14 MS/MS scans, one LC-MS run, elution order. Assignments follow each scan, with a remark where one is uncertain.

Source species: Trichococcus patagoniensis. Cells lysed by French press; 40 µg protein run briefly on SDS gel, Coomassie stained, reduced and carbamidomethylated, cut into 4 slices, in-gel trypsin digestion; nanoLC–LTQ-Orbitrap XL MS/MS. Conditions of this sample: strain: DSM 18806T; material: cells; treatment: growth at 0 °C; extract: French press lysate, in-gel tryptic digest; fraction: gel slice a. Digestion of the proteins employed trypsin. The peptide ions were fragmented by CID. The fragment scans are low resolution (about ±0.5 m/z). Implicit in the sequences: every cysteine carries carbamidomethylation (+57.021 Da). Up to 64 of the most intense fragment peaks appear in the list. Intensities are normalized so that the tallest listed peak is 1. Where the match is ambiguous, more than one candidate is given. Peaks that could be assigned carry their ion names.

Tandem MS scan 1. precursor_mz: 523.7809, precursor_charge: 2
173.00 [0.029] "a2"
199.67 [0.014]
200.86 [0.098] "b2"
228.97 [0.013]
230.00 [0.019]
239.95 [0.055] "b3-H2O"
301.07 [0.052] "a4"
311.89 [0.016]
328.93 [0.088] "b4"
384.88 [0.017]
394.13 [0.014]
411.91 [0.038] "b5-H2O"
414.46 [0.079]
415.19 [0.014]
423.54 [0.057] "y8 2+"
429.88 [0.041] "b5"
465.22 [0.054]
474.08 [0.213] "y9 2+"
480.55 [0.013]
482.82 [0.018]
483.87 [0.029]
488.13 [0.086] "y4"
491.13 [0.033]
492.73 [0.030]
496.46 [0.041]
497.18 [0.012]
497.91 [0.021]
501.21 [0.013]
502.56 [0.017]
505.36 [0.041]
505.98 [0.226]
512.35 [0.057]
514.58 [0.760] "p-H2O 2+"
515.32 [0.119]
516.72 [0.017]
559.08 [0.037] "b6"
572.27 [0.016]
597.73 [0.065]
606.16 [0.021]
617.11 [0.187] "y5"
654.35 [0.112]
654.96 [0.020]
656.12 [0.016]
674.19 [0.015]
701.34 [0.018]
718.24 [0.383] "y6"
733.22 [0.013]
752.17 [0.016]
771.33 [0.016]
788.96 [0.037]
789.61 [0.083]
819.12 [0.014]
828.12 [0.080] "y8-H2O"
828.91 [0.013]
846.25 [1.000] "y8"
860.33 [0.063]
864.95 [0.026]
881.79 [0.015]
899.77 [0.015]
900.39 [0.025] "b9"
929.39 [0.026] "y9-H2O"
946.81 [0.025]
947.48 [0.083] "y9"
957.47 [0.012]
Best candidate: VTGATENNLK (prob. 0.98)
Chemical formula: C43H75N13O17
Calculated mass: 1045.5404 Da
Error: +6.5 ppm
Explained intensity: 68%

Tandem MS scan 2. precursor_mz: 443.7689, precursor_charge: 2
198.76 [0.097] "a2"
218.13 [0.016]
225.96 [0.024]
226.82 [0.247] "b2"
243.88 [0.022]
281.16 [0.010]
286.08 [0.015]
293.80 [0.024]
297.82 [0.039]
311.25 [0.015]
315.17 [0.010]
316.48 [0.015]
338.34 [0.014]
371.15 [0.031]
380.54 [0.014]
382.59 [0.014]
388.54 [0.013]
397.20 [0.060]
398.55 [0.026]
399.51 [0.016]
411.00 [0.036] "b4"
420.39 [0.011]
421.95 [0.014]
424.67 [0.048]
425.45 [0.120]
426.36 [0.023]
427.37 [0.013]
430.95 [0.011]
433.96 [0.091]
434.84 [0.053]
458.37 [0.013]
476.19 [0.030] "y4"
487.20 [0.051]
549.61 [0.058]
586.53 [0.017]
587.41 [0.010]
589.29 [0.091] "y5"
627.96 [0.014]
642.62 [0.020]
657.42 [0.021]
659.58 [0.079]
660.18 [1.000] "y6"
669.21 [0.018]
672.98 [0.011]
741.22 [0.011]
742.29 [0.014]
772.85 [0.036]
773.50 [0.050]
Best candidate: ILAIEEAK (prob. 0.80)

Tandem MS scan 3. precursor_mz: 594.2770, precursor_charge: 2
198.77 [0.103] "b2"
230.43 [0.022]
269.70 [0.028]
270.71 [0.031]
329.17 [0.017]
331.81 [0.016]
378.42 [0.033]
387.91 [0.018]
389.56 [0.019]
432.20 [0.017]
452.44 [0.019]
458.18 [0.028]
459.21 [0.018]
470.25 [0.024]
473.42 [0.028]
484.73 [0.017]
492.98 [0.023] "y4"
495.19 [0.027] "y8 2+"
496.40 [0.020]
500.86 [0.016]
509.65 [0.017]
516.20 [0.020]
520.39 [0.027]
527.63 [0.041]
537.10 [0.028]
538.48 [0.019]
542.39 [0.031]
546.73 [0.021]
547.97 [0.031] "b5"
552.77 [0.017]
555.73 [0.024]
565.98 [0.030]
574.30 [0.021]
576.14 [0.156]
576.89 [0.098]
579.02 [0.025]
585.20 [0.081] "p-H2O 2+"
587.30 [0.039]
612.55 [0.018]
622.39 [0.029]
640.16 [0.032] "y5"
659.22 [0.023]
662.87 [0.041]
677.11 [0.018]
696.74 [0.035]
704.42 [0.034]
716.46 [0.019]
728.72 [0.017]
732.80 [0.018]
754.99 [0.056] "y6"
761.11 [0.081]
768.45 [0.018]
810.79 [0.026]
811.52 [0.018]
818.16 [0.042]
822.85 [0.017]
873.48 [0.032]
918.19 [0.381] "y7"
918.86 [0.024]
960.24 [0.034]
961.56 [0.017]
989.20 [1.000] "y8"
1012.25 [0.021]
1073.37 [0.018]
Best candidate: VVAYDFDCAK (prob. 0.80)

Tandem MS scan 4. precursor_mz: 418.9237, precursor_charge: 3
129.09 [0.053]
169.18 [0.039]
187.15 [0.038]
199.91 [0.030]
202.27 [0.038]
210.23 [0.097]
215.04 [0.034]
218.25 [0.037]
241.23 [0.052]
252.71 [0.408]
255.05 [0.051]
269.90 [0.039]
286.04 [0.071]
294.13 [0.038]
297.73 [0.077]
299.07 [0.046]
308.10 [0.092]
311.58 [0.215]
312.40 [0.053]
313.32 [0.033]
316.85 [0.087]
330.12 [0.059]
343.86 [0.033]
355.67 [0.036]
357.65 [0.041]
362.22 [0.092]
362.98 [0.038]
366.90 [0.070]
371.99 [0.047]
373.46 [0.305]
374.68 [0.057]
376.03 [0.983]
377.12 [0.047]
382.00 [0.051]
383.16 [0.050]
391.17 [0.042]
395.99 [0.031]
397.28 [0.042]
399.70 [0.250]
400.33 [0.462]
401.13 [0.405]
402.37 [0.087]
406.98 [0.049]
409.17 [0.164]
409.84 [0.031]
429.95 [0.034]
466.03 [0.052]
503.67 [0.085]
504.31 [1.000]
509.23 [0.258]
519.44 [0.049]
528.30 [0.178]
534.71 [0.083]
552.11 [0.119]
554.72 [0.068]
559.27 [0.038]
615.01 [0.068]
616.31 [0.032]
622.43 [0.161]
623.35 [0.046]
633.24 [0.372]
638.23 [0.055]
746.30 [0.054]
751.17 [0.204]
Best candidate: no confident match

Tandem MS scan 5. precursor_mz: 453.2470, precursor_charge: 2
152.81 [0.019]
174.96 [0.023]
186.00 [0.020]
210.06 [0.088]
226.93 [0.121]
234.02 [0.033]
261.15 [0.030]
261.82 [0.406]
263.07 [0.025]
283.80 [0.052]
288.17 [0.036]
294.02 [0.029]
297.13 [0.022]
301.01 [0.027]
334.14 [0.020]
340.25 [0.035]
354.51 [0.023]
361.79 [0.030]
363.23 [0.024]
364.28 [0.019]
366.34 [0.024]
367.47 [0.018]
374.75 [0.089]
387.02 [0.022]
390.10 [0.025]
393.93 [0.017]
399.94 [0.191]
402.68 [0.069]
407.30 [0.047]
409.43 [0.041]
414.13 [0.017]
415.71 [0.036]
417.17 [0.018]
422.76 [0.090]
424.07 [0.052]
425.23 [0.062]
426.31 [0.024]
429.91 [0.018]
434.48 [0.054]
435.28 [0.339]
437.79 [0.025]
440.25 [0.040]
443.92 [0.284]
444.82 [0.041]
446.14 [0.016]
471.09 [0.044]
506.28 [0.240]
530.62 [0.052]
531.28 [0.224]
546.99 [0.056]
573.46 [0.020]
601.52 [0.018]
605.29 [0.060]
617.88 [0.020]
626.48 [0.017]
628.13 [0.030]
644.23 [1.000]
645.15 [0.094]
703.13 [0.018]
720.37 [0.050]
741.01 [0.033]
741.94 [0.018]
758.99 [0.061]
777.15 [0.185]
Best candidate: no confident match

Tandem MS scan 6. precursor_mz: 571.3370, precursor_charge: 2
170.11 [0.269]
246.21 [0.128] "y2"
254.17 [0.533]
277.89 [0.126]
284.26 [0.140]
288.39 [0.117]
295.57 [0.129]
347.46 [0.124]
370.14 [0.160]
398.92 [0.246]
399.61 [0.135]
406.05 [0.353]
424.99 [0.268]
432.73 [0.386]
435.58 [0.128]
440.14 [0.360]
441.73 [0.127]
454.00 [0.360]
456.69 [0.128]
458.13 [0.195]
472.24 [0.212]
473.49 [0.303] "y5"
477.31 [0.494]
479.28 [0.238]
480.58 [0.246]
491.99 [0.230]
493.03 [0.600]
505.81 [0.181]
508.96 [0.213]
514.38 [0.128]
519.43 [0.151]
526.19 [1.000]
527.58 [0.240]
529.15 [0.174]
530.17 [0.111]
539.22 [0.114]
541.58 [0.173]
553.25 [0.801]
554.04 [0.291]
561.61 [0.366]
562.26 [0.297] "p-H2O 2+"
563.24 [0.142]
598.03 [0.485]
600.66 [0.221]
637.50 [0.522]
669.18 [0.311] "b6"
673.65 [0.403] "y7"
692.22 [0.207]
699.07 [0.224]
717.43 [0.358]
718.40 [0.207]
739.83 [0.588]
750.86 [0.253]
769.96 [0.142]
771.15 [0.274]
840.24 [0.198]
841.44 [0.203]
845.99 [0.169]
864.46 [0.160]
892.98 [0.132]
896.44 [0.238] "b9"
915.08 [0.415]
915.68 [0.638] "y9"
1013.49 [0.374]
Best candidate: IILEEAAGVAR (prob. 0.35)

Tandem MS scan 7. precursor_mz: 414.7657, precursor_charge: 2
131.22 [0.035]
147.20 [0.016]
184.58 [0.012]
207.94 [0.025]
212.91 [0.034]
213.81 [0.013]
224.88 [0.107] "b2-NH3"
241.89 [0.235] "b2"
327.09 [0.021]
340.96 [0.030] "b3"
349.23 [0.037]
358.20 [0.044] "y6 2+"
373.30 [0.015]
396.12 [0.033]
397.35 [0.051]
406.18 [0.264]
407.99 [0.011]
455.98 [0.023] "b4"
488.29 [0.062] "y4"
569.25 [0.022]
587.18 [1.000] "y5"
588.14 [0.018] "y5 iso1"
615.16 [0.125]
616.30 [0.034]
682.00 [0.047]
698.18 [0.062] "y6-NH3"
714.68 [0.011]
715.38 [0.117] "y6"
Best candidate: LQVDIIK (prob. 0.95)
Chemical formula: C38H69N9O11
Calculated mass: 827.5117 Da
Error: +6.3 ppm
Explained intensity: 68%

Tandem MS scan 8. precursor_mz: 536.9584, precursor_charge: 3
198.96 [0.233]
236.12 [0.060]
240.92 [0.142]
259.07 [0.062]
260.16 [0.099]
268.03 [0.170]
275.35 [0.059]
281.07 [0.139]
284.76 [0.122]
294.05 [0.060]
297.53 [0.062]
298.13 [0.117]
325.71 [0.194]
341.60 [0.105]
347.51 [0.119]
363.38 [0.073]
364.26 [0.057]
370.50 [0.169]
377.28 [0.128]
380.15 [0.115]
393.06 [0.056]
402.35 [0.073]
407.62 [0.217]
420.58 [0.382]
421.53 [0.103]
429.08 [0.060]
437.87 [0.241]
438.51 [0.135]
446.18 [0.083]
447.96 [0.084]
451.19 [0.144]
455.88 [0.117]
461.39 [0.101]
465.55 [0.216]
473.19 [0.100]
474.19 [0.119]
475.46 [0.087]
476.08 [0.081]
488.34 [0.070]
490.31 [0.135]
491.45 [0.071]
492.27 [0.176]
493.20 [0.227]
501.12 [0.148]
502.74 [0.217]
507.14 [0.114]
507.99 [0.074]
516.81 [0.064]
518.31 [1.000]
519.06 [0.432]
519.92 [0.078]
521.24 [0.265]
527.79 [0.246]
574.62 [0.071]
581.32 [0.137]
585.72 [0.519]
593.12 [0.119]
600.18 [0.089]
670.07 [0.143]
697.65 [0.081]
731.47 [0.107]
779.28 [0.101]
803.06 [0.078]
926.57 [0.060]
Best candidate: none found

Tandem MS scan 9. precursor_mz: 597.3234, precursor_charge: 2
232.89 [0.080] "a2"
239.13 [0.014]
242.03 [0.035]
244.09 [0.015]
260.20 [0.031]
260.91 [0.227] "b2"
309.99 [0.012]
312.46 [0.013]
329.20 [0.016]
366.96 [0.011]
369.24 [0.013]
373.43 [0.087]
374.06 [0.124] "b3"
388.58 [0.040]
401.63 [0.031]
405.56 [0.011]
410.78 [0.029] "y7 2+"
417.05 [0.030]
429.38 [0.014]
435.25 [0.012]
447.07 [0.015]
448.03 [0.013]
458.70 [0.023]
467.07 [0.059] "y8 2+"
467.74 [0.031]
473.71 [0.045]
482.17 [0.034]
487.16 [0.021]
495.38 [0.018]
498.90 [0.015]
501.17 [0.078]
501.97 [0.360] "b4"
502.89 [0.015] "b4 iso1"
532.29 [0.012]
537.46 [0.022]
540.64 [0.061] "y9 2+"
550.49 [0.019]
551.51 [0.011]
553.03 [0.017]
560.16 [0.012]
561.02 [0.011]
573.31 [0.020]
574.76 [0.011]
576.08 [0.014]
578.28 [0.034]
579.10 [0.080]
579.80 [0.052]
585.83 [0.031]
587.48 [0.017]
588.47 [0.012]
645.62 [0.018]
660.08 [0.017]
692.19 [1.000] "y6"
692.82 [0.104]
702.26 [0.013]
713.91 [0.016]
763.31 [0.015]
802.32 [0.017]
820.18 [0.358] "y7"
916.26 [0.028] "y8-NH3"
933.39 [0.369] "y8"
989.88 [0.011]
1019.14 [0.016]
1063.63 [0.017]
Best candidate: IFLQPDSFAR (prob. 0.90)
Chemical formula: C56H84N14O15
Calculated mass: 1192.6241 Da
Error: +6.9 ppm
Explained intensity: 68%

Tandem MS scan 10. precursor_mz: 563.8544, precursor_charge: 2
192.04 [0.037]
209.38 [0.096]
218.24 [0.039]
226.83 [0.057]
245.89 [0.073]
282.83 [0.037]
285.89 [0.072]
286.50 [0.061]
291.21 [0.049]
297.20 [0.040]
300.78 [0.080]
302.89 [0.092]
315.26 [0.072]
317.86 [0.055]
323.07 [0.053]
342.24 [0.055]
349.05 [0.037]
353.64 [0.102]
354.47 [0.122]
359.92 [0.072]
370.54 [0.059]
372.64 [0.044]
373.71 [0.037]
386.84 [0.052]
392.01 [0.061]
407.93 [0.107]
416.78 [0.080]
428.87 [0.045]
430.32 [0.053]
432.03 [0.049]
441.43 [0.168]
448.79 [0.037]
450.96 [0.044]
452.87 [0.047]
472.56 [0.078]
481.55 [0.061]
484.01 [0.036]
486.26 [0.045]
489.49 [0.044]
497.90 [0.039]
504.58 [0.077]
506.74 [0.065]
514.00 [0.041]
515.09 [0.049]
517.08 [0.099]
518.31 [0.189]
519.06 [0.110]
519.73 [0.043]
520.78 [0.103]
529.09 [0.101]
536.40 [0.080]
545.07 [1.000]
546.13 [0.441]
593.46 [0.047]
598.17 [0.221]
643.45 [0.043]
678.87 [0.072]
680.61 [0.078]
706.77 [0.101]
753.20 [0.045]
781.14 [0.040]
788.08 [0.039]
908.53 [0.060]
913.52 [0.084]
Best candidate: unassigned

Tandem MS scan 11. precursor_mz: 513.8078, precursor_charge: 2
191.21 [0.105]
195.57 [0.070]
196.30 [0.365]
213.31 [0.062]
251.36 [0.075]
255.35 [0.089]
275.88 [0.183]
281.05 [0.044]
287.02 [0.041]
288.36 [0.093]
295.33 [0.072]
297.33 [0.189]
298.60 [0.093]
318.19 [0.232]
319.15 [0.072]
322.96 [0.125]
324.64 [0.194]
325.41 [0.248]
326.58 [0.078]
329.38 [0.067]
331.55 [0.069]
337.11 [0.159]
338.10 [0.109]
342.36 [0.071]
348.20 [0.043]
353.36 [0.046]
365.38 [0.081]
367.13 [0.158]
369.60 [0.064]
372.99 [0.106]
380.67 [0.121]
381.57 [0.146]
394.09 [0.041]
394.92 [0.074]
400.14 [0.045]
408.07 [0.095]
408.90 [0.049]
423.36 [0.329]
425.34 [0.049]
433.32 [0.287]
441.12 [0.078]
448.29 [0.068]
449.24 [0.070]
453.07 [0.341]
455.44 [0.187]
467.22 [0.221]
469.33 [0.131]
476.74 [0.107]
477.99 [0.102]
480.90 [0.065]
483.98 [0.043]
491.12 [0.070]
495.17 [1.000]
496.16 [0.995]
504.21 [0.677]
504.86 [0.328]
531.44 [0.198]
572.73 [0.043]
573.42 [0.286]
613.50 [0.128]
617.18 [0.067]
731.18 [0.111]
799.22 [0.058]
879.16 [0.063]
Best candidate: no confident match

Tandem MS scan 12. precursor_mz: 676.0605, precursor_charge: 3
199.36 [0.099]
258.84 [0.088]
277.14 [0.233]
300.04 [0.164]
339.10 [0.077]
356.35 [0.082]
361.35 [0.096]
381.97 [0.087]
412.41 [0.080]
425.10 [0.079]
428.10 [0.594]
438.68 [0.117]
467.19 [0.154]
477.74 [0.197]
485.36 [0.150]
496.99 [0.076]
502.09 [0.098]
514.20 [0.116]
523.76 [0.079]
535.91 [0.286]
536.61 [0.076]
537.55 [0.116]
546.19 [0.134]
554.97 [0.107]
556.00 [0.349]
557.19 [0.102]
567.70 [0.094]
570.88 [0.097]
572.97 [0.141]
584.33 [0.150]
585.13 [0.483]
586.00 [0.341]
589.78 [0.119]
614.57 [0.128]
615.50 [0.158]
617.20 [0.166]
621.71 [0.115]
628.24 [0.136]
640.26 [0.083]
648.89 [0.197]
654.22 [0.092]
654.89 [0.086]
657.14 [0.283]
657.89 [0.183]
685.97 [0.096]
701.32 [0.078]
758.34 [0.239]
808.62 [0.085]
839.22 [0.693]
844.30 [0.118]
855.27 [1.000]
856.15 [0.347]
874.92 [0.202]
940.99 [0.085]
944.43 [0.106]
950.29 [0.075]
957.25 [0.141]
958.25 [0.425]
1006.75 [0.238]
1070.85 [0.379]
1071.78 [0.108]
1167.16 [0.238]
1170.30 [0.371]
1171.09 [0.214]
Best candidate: unassigned

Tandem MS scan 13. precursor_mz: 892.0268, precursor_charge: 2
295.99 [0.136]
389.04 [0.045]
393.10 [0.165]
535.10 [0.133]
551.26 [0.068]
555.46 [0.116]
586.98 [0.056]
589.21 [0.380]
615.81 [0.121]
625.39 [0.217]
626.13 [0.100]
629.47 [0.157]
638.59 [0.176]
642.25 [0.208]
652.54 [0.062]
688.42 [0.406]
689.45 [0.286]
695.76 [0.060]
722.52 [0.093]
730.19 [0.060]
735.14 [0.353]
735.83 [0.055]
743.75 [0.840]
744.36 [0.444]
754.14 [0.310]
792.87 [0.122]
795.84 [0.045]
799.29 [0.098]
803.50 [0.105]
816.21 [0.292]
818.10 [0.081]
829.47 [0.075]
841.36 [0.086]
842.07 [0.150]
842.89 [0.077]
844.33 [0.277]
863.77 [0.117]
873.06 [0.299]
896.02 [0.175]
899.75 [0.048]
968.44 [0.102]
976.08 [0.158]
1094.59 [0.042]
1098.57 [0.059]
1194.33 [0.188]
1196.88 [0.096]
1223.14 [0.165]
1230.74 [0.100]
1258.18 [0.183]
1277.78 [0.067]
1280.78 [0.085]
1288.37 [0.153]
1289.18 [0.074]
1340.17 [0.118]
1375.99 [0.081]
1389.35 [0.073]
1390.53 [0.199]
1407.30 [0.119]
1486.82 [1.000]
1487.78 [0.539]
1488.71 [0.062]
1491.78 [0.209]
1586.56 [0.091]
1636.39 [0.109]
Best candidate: no reliable match

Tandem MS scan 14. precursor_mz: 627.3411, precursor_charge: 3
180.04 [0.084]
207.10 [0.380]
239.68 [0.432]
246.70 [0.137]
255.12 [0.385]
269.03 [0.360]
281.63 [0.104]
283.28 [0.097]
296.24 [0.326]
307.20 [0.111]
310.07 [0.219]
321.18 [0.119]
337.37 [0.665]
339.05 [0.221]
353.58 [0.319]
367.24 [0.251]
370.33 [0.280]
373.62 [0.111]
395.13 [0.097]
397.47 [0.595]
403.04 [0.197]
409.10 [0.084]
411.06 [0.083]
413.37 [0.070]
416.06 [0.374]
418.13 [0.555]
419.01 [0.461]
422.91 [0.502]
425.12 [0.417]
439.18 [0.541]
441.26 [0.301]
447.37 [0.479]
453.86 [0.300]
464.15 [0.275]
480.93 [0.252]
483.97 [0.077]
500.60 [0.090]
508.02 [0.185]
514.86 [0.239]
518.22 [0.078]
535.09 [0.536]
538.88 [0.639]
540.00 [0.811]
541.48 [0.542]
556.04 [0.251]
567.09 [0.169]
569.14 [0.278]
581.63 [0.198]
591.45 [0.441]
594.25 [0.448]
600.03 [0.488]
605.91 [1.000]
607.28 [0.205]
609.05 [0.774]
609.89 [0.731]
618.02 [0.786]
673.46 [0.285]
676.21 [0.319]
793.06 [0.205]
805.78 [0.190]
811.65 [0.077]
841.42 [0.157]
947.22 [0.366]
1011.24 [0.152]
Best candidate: unassigned